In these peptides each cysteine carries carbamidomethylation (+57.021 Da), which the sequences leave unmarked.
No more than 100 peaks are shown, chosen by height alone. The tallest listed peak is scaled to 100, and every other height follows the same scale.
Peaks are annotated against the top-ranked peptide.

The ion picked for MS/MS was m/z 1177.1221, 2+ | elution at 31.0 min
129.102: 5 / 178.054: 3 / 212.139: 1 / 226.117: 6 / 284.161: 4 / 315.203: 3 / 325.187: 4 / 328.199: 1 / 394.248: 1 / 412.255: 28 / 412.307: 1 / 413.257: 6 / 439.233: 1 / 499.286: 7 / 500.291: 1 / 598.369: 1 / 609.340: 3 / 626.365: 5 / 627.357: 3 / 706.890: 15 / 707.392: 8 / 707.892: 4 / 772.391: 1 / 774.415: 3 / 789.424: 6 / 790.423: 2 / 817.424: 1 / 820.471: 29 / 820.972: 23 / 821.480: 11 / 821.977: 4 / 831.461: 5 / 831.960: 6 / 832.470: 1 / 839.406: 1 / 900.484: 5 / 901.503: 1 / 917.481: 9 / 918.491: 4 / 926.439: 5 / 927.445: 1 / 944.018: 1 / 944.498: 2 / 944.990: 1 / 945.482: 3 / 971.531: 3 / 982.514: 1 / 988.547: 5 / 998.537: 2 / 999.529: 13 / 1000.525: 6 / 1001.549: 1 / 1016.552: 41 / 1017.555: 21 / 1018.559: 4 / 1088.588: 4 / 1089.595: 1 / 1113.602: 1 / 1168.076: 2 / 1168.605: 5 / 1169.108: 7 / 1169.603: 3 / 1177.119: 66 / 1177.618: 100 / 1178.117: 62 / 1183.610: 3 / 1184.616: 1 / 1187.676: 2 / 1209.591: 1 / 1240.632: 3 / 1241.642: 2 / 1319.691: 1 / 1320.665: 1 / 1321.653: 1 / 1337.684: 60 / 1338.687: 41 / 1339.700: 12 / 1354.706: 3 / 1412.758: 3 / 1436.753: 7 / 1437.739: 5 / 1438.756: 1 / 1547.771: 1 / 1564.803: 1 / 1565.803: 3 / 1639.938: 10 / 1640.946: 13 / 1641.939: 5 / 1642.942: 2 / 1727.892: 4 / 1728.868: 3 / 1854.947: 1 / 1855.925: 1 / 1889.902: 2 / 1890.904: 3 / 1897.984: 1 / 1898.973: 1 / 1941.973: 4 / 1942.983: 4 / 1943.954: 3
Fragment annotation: 1177.618 parent++ M+1, 1177.119 parent++, 1178.117 parent++ M+2, 1337.684 y13, 1016.552 b9, 1338.687 y13 M+1, 412.255 y4, 1017.555 b9 M+1, 999.529 y9, 1339.700 y13 M+2, 917.481 b8, 499.286 y5, 1436.753 y14, 1169.108 parent-NH3++ M+1, 1000.525 y9 M+1, 789.424 b7, 226.117 internal-PQ, 413.257 y4 M+1, 626.365 b6, 1168.605 parent-NH3++, 129.102 y1-H2O, 1727.892 y16, 1942.983 b18 M+1, 918.491 b8 M+1, 1941.973 b18, 1018.559 b9 M+2, 325.187 internal-QVP, 1183.610 y11, 315.203 y3, 774.415 y7, 1354.706 b13, 1240.632 y12, 1169.603 parent-NH3++ M+2, 609.340 b6-NH3, 790.423 b7 M+1, 998.537 b9-H2O, 1241.642 y12 M+1, 500.291 y5 M+1, 1854.947 b17, 394.248 y4-H2O, 1184.616 y11 M+1, 598.369 a6, 1897.984 y18, 772.391 b7-NH3, 328.199 b3, 1319.691 y13-H2O, 1320.665 y13-NH3, 1113.602 b10, 1898.973 y18 M+1, 1547.771 y15-NH3, 1564.803 y15, 439.233 b4-NH3
Best match: KAQQGLYQVPGPSPQFQSPPAK
Posterior probability: 99%
Molecular formula: C107H165N29O31
Theoretical neutral mass: 2352.2226 Da
Precursor mass error: +3.0 ppm
Intensity explained: 73%
Bond coverage: 13 of 21
Observed mass: 2352.230 Da

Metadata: Species sampled: Homo sapiens. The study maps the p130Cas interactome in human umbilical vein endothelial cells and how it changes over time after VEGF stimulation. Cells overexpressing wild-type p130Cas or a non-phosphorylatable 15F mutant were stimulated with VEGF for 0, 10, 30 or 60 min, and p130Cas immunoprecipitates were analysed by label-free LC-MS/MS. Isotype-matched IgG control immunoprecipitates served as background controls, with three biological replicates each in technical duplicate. Experimental condition: strain: HUVEC; material: endothelial cell lysate immunoprecipitate; treatment: VEGF; time: 60 min; method: nanoLC-MS/MS Q Exactive, label-free DDA. The technique used to fragment the peptides was HCD.